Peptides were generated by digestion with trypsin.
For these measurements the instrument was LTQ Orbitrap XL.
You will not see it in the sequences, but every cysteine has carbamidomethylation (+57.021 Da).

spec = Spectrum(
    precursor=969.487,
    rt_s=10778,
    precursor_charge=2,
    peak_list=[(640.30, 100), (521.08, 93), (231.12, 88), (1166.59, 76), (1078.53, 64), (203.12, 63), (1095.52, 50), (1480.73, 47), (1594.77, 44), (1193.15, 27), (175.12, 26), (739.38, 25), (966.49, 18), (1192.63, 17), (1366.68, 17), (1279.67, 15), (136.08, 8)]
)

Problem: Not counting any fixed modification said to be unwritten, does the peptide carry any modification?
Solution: No, none to report.

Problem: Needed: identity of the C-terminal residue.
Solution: Arginine, symbol R.

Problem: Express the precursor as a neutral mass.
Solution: With 1.00728 as the proton mass, (m/z − 1.00728) × 2 = 1936.959 Da.

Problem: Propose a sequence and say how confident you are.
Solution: MVINGGSLAENLVGSSAYR - very strong

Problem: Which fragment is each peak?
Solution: 136.08 imm(Y), 175.12 y1, 203.12 a2, 231.12 b2, 640.30 y6, 739.38 y7, 966.49 y9, 1078.53 y10-NH3, 1095.52 y10, 1166.59 y11, 1279.67 y12, 1366.68 y13, 1480.73 y15, 1594.77 y16

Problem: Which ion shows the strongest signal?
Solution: The peak at m/z 640.30 is the ion y6, which here means the last 6 residues (GSSAYR), charge 1+.

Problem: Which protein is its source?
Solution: Uncharacterized protein (PP_5576, A0A140FWC7), residues 1 to 19.